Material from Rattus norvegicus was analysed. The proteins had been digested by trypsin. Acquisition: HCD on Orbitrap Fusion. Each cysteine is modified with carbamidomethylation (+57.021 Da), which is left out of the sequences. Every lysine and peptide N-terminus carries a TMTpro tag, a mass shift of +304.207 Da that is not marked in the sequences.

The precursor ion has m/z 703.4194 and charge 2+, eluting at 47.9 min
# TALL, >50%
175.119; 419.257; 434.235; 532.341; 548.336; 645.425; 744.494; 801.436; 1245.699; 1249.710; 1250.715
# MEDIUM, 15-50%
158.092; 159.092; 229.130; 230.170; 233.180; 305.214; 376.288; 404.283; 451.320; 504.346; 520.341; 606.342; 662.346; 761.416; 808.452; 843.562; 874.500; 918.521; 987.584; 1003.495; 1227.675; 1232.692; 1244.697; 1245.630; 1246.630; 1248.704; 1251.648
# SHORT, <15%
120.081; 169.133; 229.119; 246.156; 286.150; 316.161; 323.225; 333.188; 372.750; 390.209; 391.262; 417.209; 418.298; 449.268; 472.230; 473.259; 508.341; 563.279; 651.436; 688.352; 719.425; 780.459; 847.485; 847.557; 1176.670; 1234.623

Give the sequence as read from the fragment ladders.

For precursor m/z 703.4194 and charge 2+: neutral mass 1404.824 Da.

y ladder, starting at 19.018 for water plus a proton, read from the C-terminus:
y1 175.119: +156.101 = R
y2 246.156: +71.037 = A
y3 333.188: +87.032 = S
y4 434.235: +101.047 = T
y5 563.279: +129.044 = E
y6 662.346: +99.067 = V
y7 761.416: +99.070 = V
y8 874.500: +113.084 = L/I
y9 987.584: +113.084 = L/I
Taking the last y ion from MH+ leaves 418.25 = N with the terminal +304.21

b-ion series, N-terminus onward, starting at 1.007 (a proton):
b1 419.257: +418.250 = N with the terminal +304.21
b2 532.341: +113.084 = L/I
b3 645.425: +113.084 = L/I
b4 744.494: +99.069 = V
b5 843.562: +99.068 = V

Calculated mass 1404.826 Da; matched peptide NLLVVETSAR. The mass differences alone cannot distinguish L from I.

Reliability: 0.99
Annotation:
- y1+, 175.119
- y4+, 434.235
- b3+, 645.425
- b4+, 744.494
- b1+, 419.257
- b2+, 532.341
- intact tag, 305.214
- y1-NH3+, 158.092
- a2+, 504.346
- y8+, 874.500
- b5+, 843.562
- y9+, 987.584
- y7+, 761.416
- y6+, 662.346
- y2-NH3+, 229.130
- y2+, 246.156
- y5+, 563.279
- y3+, 333.188
- y4-NH3+, 417.209
- y3-NH3+, 316.161
- a1+, 391.262